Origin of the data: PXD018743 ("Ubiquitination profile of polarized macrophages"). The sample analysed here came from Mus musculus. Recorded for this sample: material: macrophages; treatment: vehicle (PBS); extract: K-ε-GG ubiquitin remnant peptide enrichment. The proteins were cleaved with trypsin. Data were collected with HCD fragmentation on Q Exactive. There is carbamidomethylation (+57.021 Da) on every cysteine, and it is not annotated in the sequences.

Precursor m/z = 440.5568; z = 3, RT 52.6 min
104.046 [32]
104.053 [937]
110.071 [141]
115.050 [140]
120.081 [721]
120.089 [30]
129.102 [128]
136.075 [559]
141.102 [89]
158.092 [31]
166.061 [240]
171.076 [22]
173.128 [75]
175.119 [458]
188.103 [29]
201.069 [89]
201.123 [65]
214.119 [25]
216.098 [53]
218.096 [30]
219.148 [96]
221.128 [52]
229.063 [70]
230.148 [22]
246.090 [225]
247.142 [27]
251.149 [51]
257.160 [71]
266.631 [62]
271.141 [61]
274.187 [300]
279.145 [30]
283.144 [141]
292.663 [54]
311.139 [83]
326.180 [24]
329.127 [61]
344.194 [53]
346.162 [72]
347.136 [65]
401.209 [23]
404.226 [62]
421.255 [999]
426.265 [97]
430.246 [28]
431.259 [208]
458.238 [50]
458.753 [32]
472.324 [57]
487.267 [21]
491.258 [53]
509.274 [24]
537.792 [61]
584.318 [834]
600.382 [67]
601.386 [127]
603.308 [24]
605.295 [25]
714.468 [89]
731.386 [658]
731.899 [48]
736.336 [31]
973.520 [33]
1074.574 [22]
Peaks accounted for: 175.119 is y1 +R, 274.187 is y2 +V, 421.255 is y3 +F, 584.318 is y4 +Y, 292.663 is y4++, 731.386 is y5 +F, 973.520 is y6 +K(+114.04), 487.267 is y6++, 1074.574 is y7 +T, 537.792 is y7++, 246.090 is b2 +MN, 347.136 is b3 +T, 736.336 is b5 +K(+114.04)F, 158.092 is y1-NH3, 257.160 is y2-NH3, 404.226 is y3-NH3, 229.063 is b2-NH3, 329.127 is b3-H2O, 218.096 is a2, 188.103 is int NT-CO, 216.098 is int NT, 219.148 is int FV-CO, 247.142 is int FV, 283.144 is int FY-CO, 311.139 is int FY, 326.180 is int TK(+114.04)-H2O, 344.194 is int TK(+114.04), 458.238 is int NTK(+114.04), 491.258 is int TK(+114.04)F, 104.053 is M immonium, 120.081 is F immonium, 136.075 is Y immonium
Match: MNTK(+114.04)FYFVR
Assignment confidence: 99%
Precursor mass error: -0.5 ppm | Explained intensity: 75% | Bonds covered: 7 of 8 | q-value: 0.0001 | Residues the ladder does not order: M1-N2